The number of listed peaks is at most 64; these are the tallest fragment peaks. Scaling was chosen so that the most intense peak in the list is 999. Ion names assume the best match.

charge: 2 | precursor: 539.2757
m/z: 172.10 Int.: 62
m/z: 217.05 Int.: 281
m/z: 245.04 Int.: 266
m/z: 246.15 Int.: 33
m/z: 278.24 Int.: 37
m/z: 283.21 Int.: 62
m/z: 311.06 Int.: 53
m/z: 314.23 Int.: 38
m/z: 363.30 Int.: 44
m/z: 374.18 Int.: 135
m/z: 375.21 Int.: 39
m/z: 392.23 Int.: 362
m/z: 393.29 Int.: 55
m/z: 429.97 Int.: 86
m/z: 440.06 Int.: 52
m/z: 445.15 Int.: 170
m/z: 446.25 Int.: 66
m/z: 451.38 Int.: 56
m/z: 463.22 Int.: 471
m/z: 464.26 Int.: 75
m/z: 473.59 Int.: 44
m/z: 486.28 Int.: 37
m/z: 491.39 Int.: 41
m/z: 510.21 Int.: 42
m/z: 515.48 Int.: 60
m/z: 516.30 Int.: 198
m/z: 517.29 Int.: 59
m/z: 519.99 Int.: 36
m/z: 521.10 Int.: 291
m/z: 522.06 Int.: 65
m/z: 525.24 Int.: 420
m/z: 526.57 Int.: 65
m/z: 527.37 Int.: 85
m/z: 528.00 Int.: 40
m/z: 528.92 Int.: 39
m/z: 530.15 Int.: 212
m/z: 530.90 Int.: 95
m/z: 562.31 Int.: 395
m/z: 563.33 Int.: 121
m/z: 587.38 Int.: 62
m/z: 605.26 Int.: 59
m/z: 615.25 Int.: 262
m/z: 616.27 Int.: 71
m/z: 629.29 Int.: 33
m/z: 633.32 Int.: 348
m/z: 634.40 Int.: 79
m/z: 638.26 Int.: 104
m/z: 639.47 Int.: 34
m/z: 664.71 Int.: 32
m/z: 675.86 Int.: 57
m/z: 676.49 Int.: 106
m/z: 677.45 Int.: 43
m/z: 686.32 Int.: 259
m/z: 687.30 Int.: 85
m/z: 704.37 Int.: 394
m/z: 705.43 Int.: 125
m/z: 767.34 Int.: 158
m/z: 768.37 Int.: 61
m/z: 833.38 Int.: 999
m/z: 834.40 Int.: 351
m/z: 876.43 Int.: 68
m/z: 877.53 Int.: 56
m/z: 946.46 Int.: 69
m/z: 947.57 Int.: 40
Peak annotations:
ion	m/z
y2	278.24
y3	392.23
y4	463.22
y5	562.31
y6	633.32
y7	704.37
y8	833.38
y9	946.46
b2	245.04
b3	374.18
b4	445.15
b5	516.30
b6	615.25
b7	686.32
a2	217.05
precursor-H2O++	530.15
y3 13C	393.29
y4 13C	464.26
b5 13C	517.29
y5 13C	563.33
y6 13C	634.40
y7 13C	705.43
y8 13C	834.40
y9 13C	947.57
Sequence: MLEAAVANMK [firm, 99%]
PTMs: none | Elemental formula: C45H80N12O14S2 | Precursor error: +0.9 ppm | Explained intensity: 66% | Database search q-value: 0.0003 | Measured neutral mass: 1076.537 Da | Order taken from the database: M9-K10

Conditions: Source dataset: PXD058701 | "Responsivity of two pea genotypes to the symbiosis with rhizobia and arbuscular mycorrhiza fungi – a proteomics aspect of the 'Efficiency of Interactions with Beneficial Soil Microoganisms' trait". In terms of species, the sample is from Lathyrus oleraceus. The study compares root proteome responses of a highly symbiotically responsive pea genotype (k-8274) and a low-responsive genotype (k-3358) grown in non-sterile soil. Plants were left uninoculated, given mineral nitrogen, inoculated with rhizobia, or co-inoculated with rhizobia and arbuscular mycorrhizal fungi, and roots were harvested after four weeks. This deposit holds only a subset of runs (control and rhizobia plus AMF). Conditions of this sample: strain: k-3358 (low responsive); material: root; treatment: non-inoculated control; time: 4 weeks growth; medium: non-sterile soil. Protease: trypsin. Note that the data were acquired on LTQ Orbitrap with CID fragmentation. The fragment scans are low resolution (about ±0.5 m/z).